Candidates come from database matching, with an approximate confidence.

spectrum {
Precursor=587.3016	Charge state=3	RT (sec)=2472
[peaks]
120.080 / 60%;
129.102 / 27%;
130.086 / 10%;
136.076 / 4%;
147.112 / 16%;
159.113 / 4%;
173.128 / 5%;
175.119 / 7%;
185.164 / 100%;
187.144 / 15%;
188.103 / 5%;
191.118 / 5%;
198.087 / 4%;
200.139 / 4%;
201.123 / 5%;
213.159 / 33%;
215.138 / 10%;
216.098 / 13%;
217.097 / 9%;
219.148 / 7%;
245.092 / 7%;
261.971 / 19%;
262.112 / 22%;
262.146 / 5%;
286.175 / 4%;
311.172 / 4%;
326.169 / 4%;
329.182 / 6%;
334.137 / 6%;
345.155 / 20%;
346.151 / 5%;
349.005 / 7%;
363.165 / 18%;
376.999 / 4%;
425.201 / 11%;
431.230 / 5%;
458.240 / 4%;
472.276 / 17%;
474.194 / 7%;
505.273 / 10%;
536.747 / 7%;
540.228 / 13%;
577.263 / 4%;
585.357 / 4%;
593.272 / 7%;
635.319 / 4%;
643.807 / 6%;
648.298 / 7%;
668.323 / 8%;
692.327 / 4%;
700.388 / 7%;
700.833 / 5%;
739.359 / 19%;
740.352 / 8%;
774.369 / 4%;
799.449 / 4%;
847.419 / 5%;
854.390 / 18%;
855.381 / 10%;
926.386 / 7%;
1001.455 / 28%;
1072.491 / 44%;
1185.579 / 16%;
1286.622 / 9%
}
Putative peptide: IVFNTLAFDAKDYDK, probability 99%
Mods: none | Calculated mass: 1758.8829 Da | Precursor error: +0.1 ppm | Bond coverage: 12 of 14
What each peak is: 120.080 immonium F | 129.102 y1-H2O | 130.086 y1-NH3 | 136.076 immonium Y | 147.112 y1 | 185.164 a2 | 187.144 internal TL-CO | 188.103 internal NT-CO | 198.087 internal NT-H2O | 200.139 internal AK | 213.159 b2 | 215.138 internal TL | 216.098 internal NT | 286.175 internal TLA | 311.172 internal NTL-H2O | 329.182 internal NTL | 334.137 internal AFD | 345.155 internal FNT-H2O | 363.165 internal FNT | 425.201 y3 | 536.747 y9++ | 540.228 y4 | 668.323 y5 | 692.327 y12-NH3++ | 700.833 y12++ | 739.359 y6 | 774.369 y13++ | 854.390 y7 | 1001.455 y8 | 1072.491 y9 | 1185.579 y10 | 1286.622 y11

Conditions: The digestion used trypsin. MS instrument: Orbitrap Exploris 480 | fragmentation: HCD.